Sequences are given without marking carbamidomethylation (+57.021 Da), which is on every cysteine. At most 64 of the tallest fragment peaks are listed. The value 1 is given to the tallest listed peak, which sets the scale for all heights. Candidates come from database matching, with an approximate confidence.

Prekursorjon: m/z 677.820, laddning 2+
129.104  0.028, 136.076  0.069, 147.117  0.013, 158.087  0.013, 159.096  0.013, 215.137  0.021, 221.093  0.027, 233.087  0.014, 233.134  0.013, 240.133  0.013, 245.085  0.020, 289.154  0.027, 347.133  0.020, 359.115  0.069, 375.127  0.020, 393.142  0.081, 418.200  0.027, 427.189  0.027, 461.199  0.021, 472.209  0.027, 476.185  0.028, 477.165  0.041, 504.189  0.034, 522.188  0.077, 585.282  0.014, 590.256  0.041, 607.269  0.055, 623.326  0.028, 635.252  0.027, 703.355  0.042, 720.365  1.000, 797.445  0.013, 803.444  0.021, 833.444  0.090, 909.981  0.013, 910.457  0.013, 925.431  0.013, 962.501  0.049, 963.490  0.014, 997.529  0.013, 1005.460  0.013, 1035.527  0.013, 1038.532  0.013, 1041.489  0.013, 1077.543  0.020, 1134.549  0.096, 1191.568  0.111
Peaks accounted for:
136.076 → imm(Y)
221.093 → b2
375.127 → b4-H2O
393.142 → b4
522.188 → b5
623.326 → y5
703.355 → y6-NH3
720.365 → y6
833.444 → y7
962.501 → y8
1134.549 → y10
1191.568 → y11
Putative peptide: YGGDEIPTSPYR (confidence 99%)
Formula: C60H87N15O21
Backbone bonds with an ion: 6 of 11
Observed mass: 1353.625 Da
Order not shown by the fragments: G3-D4, T8-R12

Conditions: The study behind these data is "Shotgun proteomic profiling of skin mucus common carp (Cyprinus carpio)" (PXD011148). The sample derives from Cyprinus carpio. Digestion was done with trypsin. For these measurements the instrument was TripleTOF 5600.